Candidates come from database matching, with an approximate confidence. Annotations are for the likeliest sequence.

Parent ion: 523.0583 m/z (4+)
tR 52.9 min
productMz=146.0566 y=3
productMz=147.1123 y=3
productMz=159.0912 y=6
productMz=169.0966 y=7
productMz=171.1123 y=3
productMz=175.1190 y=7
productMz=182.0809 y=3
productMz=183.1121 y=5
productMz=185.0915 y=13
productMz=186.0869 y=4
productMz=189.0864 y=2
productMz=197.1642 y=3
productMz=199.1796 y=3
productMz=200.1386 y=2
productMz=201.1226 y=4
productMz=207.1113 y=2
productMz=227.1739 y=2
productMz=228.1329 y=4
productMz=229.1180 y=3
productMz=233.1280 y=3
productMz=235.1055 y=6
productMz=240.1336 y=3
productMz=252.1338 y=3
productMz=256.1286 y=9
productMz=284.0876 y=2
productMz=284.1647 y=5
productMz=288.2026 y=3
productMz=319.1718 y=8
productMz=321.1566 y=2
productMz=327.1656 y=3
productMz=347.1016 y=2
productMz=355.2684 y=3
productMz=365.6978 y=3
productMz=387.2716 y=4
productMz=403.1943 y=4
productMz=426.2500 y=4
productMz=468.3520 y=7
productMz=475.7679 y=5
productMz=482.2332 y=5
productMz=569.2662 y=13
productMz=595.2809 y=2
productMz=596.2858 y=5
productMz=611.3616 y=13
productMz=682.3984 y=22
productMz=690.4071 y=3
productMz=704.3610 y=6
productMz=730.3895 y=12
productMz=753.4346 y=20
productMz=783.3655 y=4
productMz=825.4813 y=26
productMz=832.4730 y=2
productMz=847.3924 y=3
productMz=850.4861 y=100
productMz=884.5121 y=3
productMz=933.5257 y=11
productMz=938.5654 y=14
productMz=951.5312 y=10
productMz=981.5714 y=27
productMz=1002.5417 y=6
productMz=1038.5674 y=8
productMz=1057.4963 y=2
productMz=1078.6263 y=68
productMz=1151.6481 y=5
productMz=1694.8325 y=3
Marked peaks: y(8) at 850.49 | b(8) at 825.48 | y(6) at 682.40 | y(7) at 753.43 | b(9) at 938.57 | y(5) at 611.36 | y(9)-H2O at 933.53 | y(9) at 951.53 | y(10) at 1038.57 | b(4) at 468.35 | y(1) at 175.12 | int PA at 169.10 | y(8)³⁺ at 284.16 | y(11) at 1151.65 | int LS-H2O at 183.11 | int LS at 201.12 | y(3) at 387.27 | int GQ at 186.09 | int PAA at 240.13 | int PAAS at 327.17 | b(3) at 355.27 | int LL-CO at 199.18 | int IG at 171.11 | y(2) at 288.20 | y(8)-H2O at 832.47 | int LL at 227.17 | int ST at 189.09
Call: KLLIGQDGILSTPAASHVIR, 99%
Monoisotopic mass: 2088.2055 Da
Mass error: -0.7 ppm
Intensity explained: 54%
Bond coverage: 13 of 19
Species: Sordaria macrospora
Order not fixed by the main ion series: K1-L3, G5-G8, S16-H17

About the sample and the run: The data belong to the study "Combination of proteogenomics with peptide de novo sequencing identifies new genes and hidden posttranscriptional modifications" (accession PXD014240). Sample origin: Sordaria macrospora. Recorded for this sample: strain: R19027 (wild type); genotype: wild type; genome: PRJNA391581; material: mycelium; time: 7 days; medium: BMM liquid medium; method: trypsin digestion, pH 8. Digestion of the proteins employed trypsin.